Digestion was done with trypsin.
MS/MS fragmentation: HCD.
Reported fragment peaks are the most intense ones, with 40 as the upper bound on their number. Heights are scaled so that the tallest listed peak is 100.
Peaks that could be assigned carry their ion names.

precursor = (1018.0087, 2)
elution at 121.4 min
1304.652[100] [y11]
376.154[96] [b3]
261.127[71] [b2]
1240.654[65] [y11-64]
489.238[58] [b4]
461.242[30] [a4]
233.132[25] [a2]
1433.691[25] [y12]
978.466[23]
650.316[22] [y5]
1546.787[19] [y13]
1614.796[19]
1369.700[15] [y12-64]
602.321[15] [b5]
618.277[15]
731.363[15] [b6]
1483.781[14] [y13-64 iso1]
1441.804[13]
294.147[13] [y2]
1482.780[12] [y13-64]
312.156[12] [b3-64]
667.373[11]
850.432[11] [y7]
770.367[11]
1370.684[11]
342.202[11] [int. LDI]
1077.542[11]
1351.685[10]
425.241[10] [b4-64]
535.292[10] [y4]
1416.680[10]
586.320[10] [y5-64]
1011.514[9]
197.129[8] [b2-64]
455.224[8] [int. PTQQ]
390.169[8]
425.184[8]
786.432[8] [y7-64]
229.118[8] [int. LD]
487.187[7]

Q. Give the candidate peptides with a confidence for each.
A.
1. M(ox)LDILEPTQQTVDQLM(ox)K: very strong